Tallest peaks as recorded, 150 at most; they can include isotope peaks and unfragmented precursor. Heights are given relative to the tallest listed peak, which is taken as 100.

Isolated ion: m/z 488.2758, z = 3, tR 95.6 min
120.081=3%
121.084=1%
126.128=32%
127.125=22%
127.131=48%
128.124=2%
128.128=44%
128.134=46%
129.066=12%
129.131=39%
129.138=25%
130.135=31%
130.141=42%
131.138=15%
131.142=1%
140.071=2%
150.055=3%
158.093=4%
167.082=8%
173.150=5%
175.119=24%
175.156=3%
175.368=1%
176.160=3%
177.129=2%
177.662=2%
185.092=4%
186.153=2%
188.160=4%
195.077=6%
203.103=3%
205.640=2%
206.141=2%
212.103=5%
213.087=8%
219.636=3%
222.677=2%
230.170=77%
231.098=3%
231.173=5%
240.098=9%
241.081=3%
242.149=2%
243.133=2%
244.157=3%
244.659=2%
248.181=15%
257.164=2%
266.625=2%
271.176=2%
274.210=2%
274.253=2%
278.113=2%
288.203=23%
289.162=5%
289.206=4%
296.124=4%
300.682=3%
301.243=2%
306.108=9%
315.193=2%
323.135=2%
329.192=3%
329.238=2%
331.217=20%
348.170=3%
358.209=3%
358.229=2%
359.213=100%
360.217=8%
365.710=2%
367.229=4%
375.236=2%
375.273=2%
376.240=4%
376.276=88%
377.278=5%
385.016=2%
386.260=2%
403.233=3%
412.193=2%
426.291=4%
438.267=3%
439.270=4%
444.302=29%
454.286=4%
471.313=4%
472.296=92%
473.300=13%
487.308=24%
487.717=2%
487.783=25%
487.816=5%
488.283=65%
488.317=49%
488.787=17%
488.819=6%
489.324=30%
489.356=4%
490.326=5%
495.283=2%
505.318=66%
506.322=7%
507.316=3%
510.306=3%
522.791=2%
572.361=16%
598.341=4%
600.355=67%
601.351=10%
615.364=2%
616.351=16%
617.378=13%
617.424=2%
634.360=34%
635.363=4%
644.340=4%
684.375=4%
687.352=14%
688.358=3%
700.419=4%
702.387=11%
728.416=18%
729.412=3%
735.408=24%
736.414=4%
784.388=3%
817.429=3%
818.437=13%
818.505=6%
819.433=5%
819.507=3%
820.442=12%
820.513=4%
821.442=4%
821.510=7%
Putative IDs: {"[TMT6plex]-EIQQTEEK[TMT6plex]": "very strong, 99%"}
Chemical formula: C57[13C]8H109N13[15N]2O22
Theoretical neutral mass: 1461.8081 Da
Precursor error: -1.7 ppm
Intensity explained: 65%
Cleavages seen: 7 of 7
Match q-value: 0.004
Protein's organism: Homo sapiens
Neutral mass: 1461.806 Da
Order not fixed by the main ion series: none
Fragment ions:
376.28: y1
505.32: y2
634.36: y3
735.41: y4
359.21: b1
472.30: b2
600.36: b3
728.42: b4
487.31: y2-18
244.16: y2-18^2
616.35: y3-18
454.29: b2-18
331.22: a1
444.30: a2
572.36: a3
700.42: a4
203.10: TE-28 internal
213.09: TE-18 internal
231.10: TE internal
242.15: IQ internal
230.17: whole tag
126.13: reporter
127.13: reporter
127.13: reporter
128.12: reporter
128.13: reporter
128.13: reporter
129.13: reporter
129.14: reporter
130.14: reporter
130.14: reporter
131.14: reporter
131.14: reporter
231.17: whole tag isotope
244.66: y2-18^2 isotope
360.22: b1 isotope
377.28: y1 isotope
473.30: b2 isotope
506.32: y2 isotope
635.36: y3 isotope
736.41: y4 isotope

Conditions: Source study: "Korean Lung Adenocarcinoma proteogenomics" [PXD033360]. Species sampled: Homo sapiens. The sample: material: lung tissue; clinical group: never-smoker lung adenocarcinoma without EGFR or ALK alteration; extract: tryptic peptides, high-pH reversed-phase fraction, global proteome; fraction: 16. Proteolytic enzyme: trypsin. Spectra were recorded on Q Exactive using HCD fragmentation.